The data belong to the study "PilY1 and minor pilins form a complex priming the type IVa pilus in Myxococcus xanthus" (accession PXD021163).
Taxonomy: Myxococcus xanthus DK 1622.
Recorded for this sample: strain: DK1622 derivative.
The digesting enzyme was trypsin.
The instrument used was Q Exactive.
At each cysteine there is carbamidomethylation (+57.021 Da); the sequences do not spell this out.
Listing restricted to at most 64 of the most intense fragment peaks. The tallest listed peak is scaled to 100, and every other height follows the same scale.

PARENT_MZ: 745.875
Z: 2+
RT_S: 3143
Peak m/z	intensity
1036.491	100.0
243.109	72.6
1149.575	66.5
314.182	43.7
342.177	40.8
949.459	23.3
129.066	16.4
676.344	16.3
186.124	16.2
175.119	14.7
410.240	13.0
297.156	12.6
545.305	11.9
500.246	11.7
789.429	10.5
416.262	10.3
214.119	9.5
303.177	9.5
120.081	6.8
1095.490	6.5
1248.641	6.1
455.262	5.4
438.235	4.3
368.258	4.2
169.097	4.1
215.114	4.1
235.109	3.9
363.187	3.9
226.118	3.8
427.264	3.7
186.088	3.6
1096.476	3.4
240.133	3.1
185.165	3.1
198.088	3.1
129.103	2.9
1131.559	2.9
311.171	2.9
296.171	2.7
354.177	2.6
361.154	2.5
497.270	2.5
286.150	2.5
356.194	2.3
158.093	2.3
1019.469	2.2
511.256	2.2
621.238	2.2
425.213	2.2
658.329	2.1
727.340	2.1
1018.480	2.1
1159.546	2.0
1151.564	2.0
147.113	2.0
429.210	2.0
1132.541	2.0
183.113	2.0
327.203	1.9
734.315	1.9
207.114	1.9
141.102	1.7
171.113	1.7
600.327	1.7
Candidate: GANVISCLMEIQR - very high
Molecular formula: C61H107N19O20S2
Precursor neutral mass: 1489.735 Da
Annotated peaks: 1036.491 [y8] | 243.109 [b3] | 1149.575 [y9] | 314.182 [a4] | 342.177 [b4] | 949.459 [y7] | 129.066 [b2] | 676.344 [y5] | 186.124 [int. NV-CO] | 175.119 [y1] | 545.305 [y4] | 789.429 [y6] | 416.262 [y3] | 214.119 [int. NV] | 303.177 [y2] | 1248.641 [y10] | 455.262 [b5] | 438.235 [b5-NH3] | 215.114 [a3] | 427.264 [a5] | 186.088 [int. AN] | 1131.559 [y9-H2O] | 361.154 [int. ISC] | 286.150 [y2-NH3] | 158.093 [y1-NH3] | 1019.469 [y8-NH3] | 658.329 [y5-H2O] | 1018.480 [y8-H2O] | 1132.541 [y9-NH3] | 327.203 [int. NVI]